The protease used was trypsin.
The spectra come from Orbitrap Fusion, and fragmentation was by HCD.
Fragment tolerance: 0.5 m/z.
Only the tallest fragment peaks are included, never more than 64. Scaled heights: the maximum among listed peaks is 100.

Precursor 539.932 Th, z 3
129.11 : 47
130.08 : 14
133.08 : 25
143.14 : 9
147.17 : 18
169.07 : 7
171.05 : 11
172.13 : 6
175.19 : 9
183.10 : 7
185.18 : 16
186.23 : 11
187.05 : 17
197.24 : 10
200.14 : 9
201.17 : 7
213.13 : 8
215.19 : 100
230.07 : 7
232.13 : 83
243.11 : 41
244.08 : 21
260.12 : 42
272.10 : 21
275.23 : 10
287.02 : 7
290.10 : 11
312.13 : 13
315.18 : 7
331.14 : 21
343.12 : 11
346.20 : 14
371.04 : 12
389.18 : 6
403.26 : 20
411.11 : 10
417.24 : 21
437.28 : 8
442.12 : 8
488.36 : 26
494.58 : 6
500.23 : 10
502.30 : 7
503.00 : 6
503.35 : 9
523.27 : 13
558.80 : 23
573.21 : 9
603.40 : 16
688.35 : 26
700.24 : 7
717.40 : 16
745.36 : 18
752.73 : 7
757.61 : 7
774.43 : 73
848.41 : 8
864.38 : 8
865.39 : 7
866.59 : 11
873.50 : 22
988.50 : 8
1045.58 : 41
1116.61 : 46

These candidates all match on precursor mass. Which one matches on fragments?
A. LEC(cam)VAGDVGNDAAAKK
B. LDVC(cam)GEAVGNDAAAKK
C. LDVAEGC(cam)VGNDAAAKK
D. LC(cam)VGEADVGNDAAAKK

Option A.

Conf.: confident, 99%
Fragment annotation: 129.11 -> y1-18, 147.17 -> y1, 215.19 -> a2, 243.11 -> b2, 275.23 -> y2, 346.20 -> y3, 403.26 -> b3, 417.24 -> y4, 437.28 -> y9(2+), 488.36 -> y5, 502.30 -> b4, 523.27 -> y11(2+), 558.80 -> y12(2+), 573.21 -> b5, 603.40 -> y6, 688.35 -> y14(2+), 717.40 -> y7, 745.36 -> b7, 774.43 -> y8, 873.50 -> y9, 988.50 -> y10, 1045.58 -> y11, 1116.61 -> y12